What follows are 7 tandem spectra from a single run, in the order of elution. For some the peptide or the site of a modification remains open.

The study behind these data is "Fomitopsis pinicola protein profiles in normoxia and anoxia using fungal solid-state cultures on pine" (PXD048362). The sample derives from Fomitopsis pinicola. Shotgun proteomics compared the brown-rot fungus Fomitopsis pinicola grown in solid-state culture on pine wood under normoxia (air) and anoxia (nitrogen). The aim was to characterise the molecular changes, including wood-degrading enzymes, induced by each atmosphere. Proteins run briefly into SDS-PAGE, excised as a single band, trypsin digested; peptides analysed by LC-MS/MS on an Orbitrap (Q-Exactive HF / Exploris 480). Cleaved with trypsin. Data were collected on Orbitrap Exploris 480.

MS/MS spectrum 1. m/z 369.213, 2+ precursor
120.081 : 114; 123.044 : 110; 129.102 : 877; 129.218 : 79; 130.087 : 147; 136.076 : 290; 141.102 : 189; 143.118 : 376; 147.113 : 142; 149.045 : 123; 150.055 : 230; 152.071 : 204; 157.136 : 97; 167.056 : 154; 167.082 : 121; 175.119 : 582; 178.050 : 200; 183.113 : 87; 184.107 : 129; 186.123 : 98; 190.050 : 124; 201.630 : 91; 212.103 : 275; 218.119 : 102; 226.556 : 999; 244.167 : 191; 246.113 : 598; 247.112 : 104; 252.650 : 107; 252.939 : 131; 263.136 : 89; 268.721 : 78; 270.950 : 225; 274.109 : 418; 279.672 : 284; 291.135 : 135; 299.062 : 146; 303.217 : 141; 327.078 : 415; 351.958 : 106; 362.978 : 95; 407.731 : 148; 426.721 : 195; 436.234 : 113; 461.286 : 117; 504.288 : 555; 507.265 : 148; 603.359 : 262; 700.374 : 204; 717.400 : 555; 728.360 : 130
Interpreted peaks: no ion series assigned
Possible peptides: no confident match
Precursor neutral mass: 736.411 Da

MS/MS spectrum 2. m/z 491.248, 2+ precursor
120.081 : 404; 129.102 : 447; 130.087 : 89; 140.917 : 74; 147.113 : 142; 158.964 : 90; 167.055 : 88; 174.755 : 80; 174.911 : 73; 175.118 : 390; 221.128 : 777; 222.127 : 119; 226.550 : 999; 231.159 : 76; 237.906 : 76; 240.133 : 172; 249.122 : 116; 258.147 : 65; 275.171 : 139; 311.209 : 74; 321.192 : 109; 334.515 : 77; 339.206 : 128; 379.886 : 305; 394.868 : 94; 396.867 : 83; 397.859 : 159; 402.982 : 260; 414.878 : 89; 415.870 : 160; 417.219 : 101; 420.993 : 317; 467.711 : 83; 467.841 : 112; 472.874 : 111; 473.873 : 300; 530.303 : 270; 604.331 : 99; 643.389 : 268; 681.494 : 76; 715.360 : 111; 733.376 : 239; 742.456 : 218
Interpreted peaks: 147.113 is y1 +K, 275.171 is y2 +Q, 604.331 is y5 +ESL, 733.376 is y6 +E, 249.122 is b2 +TF, 129.102 is y1-H2O, 130.087 is y1-NH3, 258.147 is y2-NH3, 715.360 is y6-H2O, 221.128 is a2, 120.081 is immonium F
Possible peptides:
* TFEESLQK (favoured, 75%)
Precursor neutral mass: 980.481 Da

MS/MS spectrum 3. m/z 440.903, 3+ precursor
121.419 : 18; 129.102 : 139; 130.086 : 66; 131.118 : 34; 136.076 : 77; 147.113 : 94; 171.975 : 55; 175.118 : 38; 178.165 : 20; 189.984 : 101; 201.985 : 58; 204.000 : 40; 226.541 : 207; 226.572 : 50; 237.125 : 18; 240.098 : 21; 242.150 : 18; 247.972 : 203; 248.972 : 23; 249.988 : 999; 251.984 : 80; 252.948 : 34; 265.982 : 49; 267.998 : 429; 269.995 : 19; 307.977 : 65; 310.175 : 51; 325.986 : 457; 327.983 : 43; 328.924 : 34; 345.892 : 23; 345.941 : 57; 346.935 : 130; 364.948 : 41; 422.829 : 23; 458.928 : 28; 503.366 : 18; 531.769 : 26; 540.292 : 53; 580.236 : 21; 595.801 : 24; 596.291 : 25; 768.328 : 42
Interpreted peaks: no ion series assigned
Possible peptides: unknown
Precursor neutral mass: 1319.687 Da

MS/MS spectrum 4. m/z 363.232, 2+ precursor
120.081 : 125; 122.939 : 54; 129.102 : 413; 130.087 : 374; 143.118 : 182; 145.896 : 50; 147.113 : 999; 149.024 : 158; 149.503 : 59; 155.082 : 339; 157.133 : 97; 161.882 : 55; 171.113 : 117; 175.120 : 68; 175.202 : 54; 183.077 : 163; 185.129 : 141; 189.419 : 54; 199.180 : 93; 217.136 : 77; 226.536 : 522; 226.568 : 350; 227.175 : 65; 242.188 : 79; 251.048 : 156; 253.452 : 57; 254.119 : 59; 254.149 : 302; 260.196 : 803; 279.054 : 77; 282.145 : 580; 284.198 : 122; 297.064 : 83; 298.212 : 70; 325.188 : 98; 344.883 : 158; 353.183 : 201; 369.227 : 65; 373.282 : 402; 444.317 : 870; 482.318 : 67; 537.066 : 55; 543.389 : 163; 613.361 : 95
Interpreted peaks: no ion series assigned
Possible peptides: unknown
Precursor neutral mass: 724.449 Da

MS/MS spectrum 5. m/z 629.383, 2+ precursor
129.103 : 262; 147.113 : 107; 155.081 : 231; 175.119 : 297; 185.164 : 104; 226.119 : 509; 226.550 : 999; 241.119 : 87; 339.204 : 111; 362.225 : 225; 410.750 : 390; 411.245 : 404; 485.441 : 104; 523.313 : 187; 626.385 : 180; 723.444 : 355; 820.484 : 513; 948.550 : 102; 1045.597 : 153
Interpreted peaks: 147.113 is y1 +K, 626.385 is y6, 723.444 is y7 +P, 362.225 is y7(2+), 820.484 is y8 +P, 410.750 is y8(2+), 948.550 is y10 +GA, 1045.597 is y11 +P, 523.313 is y11(2+), 129.103 is y1-H2O, 185.164 is a2, 155.081 is PG internal, 226.119 is PGA internal
Possible peptides:
* IVPGAPPPAPLTK (secure, 98%)
Precursor neutral mass: 1256.751 Da

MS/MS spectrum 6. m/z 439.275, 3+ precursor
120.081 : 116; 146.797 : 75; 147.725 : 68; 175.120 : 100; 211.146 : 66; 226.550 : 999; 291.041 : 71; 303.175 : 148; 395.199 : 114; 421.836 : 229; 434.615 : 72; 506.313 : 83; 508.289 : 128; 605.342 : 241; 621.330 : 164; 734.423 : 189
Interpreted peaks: 175.120 is y1 +R, 508.289 is y4 +LYG, 605.342 is y5 +P, 303.175 is y5(2+)
Possible peptides:
* SKIVLGIPLYGR (probable, 90%)
Precursor neutral mass: 1314.803 Da

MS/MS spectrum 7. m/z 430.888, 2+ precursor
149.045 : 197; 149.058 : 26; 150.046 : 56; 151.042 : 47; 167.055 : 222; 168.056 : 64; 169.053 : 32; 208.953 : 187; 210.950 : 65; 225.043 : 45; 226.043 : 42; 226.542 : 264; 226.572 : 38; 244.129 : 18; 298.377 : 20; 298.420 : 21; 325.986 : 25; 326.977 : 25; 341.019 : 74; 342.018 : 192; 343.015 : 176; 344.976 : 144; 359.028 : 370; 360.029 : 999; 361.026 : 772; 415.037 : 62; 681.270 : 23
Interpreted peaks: no ion series assigned
Possible peptides: unassigned
Precursor neutral mass: 859.761 Da